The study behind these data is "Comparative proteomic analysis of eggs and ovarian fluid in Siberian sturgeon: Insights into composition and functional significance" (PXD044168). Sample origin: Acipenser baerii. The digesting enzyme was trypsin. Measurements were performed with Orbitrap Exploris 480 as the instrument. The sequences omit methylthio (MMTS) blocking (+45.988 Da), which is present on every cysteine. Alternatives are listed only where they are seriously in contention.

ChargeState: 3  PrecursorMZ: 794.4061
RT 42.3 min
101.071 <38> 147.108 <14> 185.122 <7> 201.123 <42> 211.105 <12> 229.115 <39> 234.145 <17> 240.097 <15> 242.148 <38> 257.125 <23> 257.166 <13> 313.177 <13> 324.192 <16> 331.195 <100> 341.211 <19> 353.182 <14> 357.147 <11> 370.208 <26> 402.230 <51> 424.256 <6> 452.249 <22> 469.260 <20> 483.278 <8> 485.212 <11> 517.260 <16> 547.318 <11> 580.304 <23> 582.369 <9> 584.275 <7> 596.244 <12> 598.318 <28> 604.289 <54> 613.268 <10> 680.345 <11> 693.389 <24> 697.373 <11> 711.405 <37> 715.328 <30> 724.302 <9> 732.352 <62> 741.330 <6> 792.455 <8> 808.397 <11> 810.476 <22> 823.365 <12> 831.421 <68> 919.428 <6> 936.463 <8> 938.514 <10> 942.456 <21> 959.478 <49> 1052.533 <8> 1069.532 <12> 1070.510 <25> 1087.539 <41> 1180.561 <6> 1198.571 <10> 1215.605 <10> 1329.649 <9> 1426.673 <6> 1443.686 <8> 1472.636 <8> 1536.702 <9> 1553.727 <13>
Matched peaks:
234.145	y2 +SK
331.195	y3 +P
402.230	y4 +A
517.260	y5 +D
604.289	y6 +S
732.352	y7 +Q
831.421	y8 +V
959.478	y9 +Q
1087.539	y10 +Q
1215.605	y11 +Q
1329.649	y12 +N
1443.686	y13 +N
229.115	b2 +EV
598.318	b5 +LQQ
711.405	b6 +L
810.476	b7 +V
938.514	b8 +Q
715.328	y7-NH3
942.456	y9-NH3
1069.532	y10-H2O
1070.510	y10-NH3
1198.571	y11-NH3
1426.673	y13-NH3
1553.727	y14-H2O
211.105	b2-H2O
324.192	b3-H2O
452.249	b4-H2O
580.304	b5-H2O
693.389	b6-H2O
792.455	b7-H2O
201.123	a2
242.148	int. LQ
257.125	int. QQ
370.208	int. LQQ
485.212	int. QNNQ
101.071	immonium Q
Top candidate: EVLQQLVQNNQQQVQSDAPSK (0.99)
Mods: none; Molecular formula: C99H165N31O37; Share of listed intensity explained: 78%; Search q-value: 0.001; Measured neutral mass: 2380.196 Da